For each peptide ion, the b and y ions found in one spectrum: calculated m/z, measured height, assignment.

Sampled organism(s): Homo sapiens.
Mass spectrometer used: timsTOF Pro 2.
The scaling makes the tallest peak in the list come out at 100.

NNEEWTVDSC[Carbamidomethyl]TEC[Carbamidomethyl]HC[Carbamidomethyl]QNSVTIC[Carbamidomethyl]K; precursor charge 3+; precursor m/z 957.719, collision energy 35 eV
(1099.950, 100) y18²⁺
(1257.511, 78) y20²⁺
(229.093, 71) b2
(673.258, 67) b5
(1535.640, 64) y12
(521.275, 62) y4
(898.863, 61) y14²⁺
(1049.427, 61) y17²⁺
(1192.990, 61) y19²⁺
(873.374, 60) b7
(487.178, 54) b4
(307.143, 53) y2
(999.892, 51) y16²⁺
(1126.407, 43) b18²⁺
(774.305, 35) b6
(1322.033, 31) y21²⁺
(942.379, 29) y15²⁺
(988.401, 28) b8
(1363.023, 18) b22²⁺
(358.136, 14) b3
(818.847, 14) y13²⁺

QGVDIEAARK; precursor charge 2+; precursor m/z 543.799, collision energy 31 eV
(802.442, 100) y7
(901.510, 96) y8
(574.331, 51) y5
(285.156, 48) b3
(687.415, 41) y6
(784.384, 12) b8

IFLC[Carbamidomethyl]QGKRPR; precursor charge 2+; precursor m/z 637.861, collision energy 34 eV
(428.273, 100) y3
(662.333, 98) b5
(261.160, 87) b2
(272.172, 67) y2
(374.244, 53) b3
(847.449, 47) b7
(1014.563, 42) y8
(1100.603, 40) b9
(741.448, 38) y6
(1003.551, 35) b8
(534.274, 17) b4
(613.389, 17) y5

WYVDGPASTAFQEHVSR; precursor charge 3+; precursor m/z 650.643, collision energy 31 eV
(755.379, 100) y6
(621.267, 82) b5
(693.842, 70) y13²⁺
(449.218, 62) b3
(902.448, 58) y7
(537.770, 50) y9²⁺
(581.286, 48) y10²⁺
(665.331, 47) y12²⁺
(1232.602, 39) y11
(564.245, 38) b4
(1048.473, 38) b10
(350.150, 36) b2
(882.421, 36) y16²⁺
(262.151, 35) y2
(627.321, 33) y5
(800.889, 32) y15²⁺
(1501.703, 30) y14
(498.278, 17) y4
(973.485, 17) y8
(361.219, 15) y3
(751.355, 15) y14²⁺
(1074.533, 15) y9
(1161.565, 15) y10
(1386.676, 15) y13

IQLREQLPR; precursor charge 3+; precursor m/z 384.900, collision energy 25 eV
(520.304, 100) y8²⁺
(399.733, 96) y6²⁺
(768.436, 74) b6
(642.357, 60) y5
(456.275, 58) y7²⁺
(640.378, 49) b5
(513.314, 29) y4

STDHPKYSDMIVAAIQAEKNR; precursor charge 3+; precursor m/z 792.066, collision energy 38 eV
(429.743, 100) y7²⁺
(745.395, 80) y6
(773.406, 67) y14²⁺
(417.257, 65) y3
(858.479, 63) y7
(500.780, 60) y9²⁺
(854.938, 59) y15²⁺
(606.857, 54) y11²⁺
(550.315, 53) y10²⁺
(581.745, 51) b10²⁺
(723.340, 51) b13²⁺
(617.337, 50) y5
(1000.553, 49) y9
(1031.443, 47) b9
(666.321, 46) b6
(441.173, 44) b4
(929.516, 44) y8
(546.299, 41) y4
(458.712, 37) b8²⁺
(687.822, 36) b12²⁺
(373.201, 35) y6²⁺
(879.430, 33) b16²⁺
(465.262, 28) y8²⁺
(815.401, 28) b15²⁺
(916.416, 27) b8
(516.225, 26) b9²⁺
(1099.622, 26) y10
(415.196, 23) b7²⁺
(914.949, 23) b17²⁺
(638.287, 21) b11²⁺
(967.512, 13) y17²⁺
(1162.483, 13) b10
(1275.567, 13) b11
(758.859, 10) b14²⁺

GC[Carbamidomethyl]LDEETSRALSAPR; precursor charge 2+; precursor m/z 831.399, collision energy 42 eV
(446.170, 100) b4
(331.143, 78) b3
(272.172, 60) y2
(614.362, 56) y6
(430.241, 20) y4
(1390.627, 18) b13

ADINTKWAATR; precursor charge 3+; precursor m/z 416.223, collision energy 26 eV
(604.320, 100) y5
(175.119, 67) y1
(530.799, 67) y9²⁺
(732.415, 59) y6
(417.235, 49) y7²⁺
(833.463, 31) y7
(347.204, 28) y3
(418.241, 15) y4

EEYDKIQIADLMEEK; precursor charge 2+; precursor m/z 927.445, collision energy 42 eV
(1076.529, 100) y9
(276.155, 95) y2
(536.238, 91) y4
(405.198, 88) y3
(649.323, 86) y5
(259.092, 77) b2
(835.387, 66) y7
(778.362, 39) b6
(764.349, 38) y6
(1090.542, 23) b9
(1578.736, 20) b13
(1189.613, 18) y10

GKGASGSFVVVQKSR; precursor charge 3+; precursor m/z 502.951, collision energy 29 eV
(481.793, 100) y8²⁺
(518.305, 84) y4
(458.236, 71) b6
(617.373, 68) y5
(358.724, 61) y6²⁺
(716.441, 49) y6
(390.246, 48) y3
(791.405, 46) b9
(815.510, 39) y7
(545.268, 34) b7
(890.473, 26) b10
(1106.632, 23) y10
(692.336, 21) b8
(962.578, 21) y8
(632.854, 19) y12²⁺
(661.365, 18) y13²⁺
(553.819, 10) y10²⁺
(1049.610, 10) y9
(408.259, 9) y7²⁺

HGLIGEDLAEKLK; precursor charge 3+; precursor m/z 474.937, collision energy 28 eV
(517.334, 100) y4
(308.172, 90) b3
(588.372, 86) y5
(607.320, 79) b6
(816.483, 79) y7
(388.292, 74) y3
(722.347, 72) b7
(421.256, 60) b4
(351.231, 55) y6²⁺
(1035.510, 52) b10
(835.431, 48) b8
(1002.547, 40) y9
(478.277, 38) b5
(638.848, 19) b12²⁺
(701.456, 19) y6
(1115.631, 19) y10